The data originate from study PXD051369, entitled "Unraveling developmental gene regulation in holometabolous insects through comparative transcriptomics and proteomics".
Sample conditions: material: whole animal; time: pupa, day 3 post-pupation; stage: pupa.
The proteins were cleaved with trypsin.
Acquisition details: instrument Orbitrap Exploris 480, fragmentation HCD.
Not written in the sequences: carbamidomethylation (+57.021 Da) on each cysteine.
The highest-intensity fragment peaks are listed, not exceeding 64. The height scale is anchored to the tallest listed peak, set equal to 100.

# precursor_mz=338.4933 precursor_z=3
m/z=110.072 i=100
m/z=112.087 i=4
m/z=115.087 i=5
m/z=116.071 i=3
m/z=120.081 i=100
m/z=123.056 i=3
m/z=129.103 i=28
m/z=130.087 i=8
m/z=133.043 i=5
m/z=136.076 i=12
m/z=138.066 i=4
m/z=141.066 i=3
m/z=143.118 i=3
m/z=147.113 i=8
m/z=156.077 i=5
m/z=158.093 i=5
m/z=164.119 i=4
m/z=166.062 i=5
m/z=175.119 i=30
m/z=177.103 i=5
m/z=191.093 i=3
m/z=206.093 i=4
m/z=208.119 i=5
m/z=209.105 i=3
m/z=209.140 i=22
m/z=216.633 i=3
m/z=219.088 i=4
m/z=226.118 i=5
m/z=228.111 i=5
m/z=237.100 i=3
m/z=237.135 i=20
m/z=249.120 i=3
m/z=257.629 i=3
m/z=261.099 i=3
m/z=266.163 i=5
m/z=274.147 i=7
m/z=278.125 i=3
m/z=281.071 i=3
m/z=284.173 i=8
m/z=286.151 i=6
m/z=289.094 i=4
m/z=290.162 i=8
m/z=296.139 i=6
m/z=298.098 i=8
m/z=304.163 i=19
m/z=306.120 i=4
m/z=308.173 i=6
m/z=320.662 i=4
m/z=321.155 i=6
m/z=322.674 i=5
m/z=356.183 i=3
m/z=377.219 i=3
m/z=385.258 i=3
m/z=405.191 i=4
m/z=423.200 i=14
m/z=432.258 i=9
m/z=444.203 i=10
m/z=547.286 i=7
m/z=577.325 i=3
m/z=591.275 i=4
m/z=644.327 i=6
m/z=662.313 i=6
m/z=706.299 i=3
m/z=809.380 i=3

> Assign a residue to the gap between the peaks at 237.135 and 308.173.
The gap is 71.038, which matches alanine (A), residue mass 71.037.

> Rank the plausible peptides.
HVADFCHK - confident

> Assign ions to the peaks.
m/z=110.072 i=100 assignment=Imm-H
m/z=112.087 i=4 assignment=unknown
m/z=115.087 i=5 assignment=unknown
m/z=116.071 i=3 assignment=unknown
m/z=120.081 i=100 assignment=Imm-F
m/z=123.056 i=3 assignment=unknown
m/z=129.103 i=28 assignment=y1-H2O
m/z=130.087 i=8 assignment=y1-NH3
m/z=133.043 i=5 assignment=Imm-C(cam)
m/z=136.076 i=12 assignment=unknown
m/z=138.066 i=4 assignment=unknown
m/z=141.066 i=3 assignment=unknown
m/z=143.118 i=3 assignment=unknown
m/z=147.113 i=8 assignment=y1
m/z=156.077 i=5 assignment=unknown
m/z=158.093 i=5 assignment=unknown
m/z=164.119 i=4 assignment=unknown
m/z=166.062 i=5 assignment=unknown
m/z=175.119 i=30 assignment=unknown
m/z=177.103 i=5 assignment=unknown
m/z=191.093 i=3 assignment=unknown
m/z=206.093 i=4 assignment=unknown
m/z=208.119 i=5 assignment=unknown
m/z=209.105 i=3 assignment=unknown
m/z=209.140 i=22 assignment=a2
m/z=216.633 i=3 assignment=unknown
m/z=219.088 i=4 assignment=unknown
m/z=226.118 i=5 assignment=unknown
m/z=228.111 i=5 assignment=unknown
m/z=237.100 i=3 assignment=unknown
m/z=237.135 i=20 assignment=b2
m/z=249.120 i=3 assignment=unknown
m/z=257.629 i=3 assignment=unknown
m/z=261.099 i=3 assignment=unknown
m/z=266.163 i=5 assignment=y2-H2O
m/z=274.147 i=7 assignment=unknown
m/z=278.125 i=3 assignment=unknown
m/z=281.071 i=3 assignment=unknown
m/z=284.173 i=8 assignment=y2
m/z=286.151 i=6 assignment=unknown
m/z=289.094 i=4 assignment=unknown
m/z=290.162 i=8 assignment=b3-H2O
m/z=296.139 i=6 assignment=y4++
m/z=298.098 i=8 assignment=internal CH
m/z=304.163 i=19 assignment=unknown
m/z=306.120 i=4 assignment=unknown
m/z=308.173 i=6 assignment=b3
m/z=320.662 i=4 assignment=unknown
m/z=321.155 i=6 assignment=unknown
m/z=322.674 i=5 assignment=unknown
m/z=356.183 i=3 assignment=unknown
m/z=377.219 i=3 assignment=unknown
m/z=385.258 i=3 assignment=unknown
m/z=405.191 i=4 assignment=b4-H2O
m/z=423.200 i=14 assignment=b4
m/z=432.258 i=9 assignment=unknown
m/z=444.203 i=10 assignment=y3
m/z=547.286 i=7 assignment=unknown
m/z=577.325 i=3 assignment=unknown
m/z=591.275 i=4 assignment=y4
m/z=644.327 i=6 assignment=unknown
m/z=662.313 i=6 assignment=unknown
m/z=706.299 i=3 assignment=y5
m/z=809.380 i=3 assignment=unknown

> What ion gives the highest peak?
The signal at m/z 110.072 is annotated Imm-H: the immonium ion of histidine.

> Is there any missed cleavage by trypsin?
No site was missed.

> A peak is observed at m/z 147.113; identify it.
m/z 147.113 corresponds to y1, i.e. the last residue (K), charge 1+.